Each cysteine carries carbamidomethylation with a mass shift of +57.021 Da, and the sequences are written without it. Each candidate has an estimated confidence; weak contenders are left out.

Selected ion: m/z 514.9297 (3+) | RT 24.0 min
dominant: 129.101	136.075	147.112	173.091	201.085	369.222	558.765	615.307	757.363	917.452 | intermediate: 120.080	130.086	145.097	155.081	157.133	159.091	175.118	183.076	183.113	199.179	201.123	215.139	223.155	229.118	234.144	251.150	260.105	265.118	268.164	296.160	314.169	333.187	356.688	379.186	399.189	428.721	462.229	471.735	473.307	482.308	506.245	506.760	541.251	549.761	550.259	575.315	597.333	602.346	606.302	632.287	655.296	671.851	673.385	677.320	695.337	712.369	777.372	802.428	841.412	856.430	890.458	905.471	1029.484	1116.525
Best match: EALLSSTEHLNNSK (confidence 0.99)
Modified residues: none
Chemical formula: C64H107N19O25
Calculated monoisotopic mass: 1541.7686 Da
Mass error: -0.8 ppm
Share of listed intensity explained: 54%
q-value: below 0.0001
Protein match: BEN domain-containing protein (CELE_F12F6.1, G5EE62)
Position in protein: 673-686
Neutral mass: 1541.767 Da
Stretches of unproven order: E1-A2
Matched peaks: 129.101 is y1-H2O; 130.086 is y1-NH3; 147.112 is y1; 173.091 is a2; 183.076 is b2-H2O; 183.113 is internal LS-H2O; 201.085 is b2; 201.123 is internal LS; 223.155 is internal HL-CO; 234.144 is y2; 251.150 is internal HL; 296.160 is b3-H2O; 314.169 is b3; 356.688 is y6^2; 462.229 is y4; 471.735 is y8^2; 506.245 is y9-H2O^2; 549.761 is y10-H2O^2; 558.765 is y10^2; 575.315 is y5; 606.302 is y11-H2O^2; 615.307 is y11^2; 671.851 is y12^2; 695.337 is y6-NH3; 712.369 is y6; 841.412 is y7; 1029.484 is y9; 1116.525 is y10

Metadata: Material from Caenorhabditis elegans was analysed. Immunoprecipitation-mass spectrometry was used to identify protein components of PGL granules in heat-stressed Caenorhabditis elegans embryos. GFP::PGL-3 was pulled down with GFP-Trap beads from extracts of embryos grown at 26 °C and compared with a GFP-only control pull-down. The proteins underwent trypsin digestion. Fragmentation was carried out by HCD, with Orbitrap Exploris 480 as the instrument.